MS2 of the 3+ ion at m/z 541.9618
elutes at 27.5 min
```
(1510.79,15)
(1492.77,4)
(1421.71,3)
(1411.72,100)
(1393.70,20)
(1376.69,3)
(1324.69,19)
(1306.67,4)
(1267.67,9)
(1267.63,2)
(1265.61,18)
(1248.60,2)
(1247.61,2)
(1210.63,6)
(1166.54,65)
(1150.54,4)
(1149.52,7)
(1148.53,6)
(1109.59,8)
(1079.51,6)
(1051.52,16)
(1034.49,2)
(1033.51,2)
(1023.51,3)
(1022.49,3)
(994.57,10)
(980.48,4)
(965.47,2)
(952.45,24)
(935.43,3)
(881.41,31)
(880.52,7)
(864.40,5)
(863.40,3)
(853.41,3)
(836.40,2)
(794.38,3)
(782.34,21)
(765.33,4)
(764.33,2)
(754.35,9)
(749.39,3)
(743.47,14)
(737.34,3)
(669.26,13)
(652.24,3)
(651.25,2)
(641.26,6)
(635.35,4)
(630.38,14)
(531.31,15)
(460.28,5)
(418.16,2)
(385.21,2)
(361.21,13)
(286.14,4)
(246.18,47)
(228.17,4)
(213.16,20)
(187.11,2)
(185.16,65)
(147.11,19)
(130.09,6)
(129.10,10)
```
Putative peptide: IVSGGTDNHLVAVDVK
Match probability: 99%
Mods: none; Mass error: +0.5 ppm; Protein: Serine hydroxymethyltransferase (glyA, P66803); Location: 303-318; Observed mass: 1622.864 Da; Order taken from the database: none
Explained peaks: y1-H2O (129.10), y1-NH3 (130.09), y1 (147.11), a2 (185.16), internal-VS (187.11), b2 (213.16), y2-H2O (228.17), y2 (246.18), internal-AVD (286.14), y3 (361.21), internal-VAVD (385.21), y4 (460.28), y5 (531.31), y6 (630.38), y7 (743.47), a9 (853.41), b9-H2O (863.40), y8 (880.52), b9 (881.41), y9 (994.57), y10 (1109.59), y11 (1210.63), y12 (1267.67), y13-H2O (1306.67), y13 (1324.69), y14-H2O (1393.70), y14 (1411.72), y15-H2O (1492.77), y15 (1510.79)

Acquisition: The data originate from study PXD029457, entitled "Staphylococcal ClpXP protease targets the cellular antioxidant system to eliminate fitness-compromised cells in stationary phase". The sample was taken from Staphylococcus aureus. 100 µg protein reduced (DTT), alkylated (iodoacetamide), trypsin digested, C18 cleaned; 500 ng on 50 cm PepMap C18 nanoLC, 155 min gradient; Orbitrap Fusion Lumos DDA, HCD, MS1 120k, MS2 30k. The peptides come from proteins digested with trypsin. Measurements were performed with Orbitrap Fusion Lumos as the instrument.